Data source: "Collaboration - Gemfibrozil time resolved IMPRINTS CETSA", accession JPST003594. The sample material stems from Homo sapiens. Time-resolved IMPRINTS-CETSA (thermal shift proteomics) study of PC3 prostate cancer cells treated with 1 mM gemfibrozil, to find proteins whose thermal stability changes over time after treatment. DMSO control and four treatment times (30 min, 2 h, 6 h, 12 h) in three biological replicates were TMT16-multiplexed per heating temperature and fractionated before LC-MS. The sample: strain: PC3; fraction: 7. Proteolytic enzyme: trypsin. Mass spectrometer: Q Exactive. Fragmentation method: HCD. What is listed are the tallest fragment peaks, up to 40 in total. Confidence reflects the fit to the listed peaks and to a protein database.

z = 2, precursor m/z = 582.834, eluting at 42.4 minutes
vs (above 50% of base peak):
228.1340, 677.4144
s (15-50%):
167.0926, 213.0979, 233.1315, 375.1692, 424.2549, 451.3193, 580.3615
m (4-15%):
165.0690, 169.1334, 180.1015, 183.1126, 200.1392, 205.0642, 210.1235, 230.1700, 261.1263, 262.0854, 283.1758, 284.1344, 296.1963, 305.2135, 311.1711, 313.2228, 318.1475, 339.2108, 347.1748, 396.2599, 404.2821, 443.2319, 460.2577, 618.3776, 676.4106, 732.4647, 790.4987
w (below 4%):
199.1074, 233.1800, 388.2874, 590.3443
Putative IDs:
- GGIM[Oxidation]LPEK[TMTpro] | 99%
Modified residues: oxidation on M4 and a TMTpro tag on K8
Explained intensity: 65%
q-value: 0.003
Protein match: 10 kDa heat shock protein, mitochondrial (HSPE1, P61604)
Residues: 29-36
Organism: Homo sapiens
Observed mass: 1163.653 Da
Stretches of unproven order: G1-I3
Fragment ions:
200.14 → a3
210.12 → b3-H2O
228.13 → b3
233.13 → internal IM[Oxidation]-CO
261.13 → internal IM[Oxidation]
305.21 → tag ion
311.17 → b4-CH4SO
318.15 → internal GIM[Oxidation]
347.17 → a4
375.17 → b4
424.25 → b5-CH4SO
451.32 → y1
580.36 → y2
677.41 → y3
790.50 → y4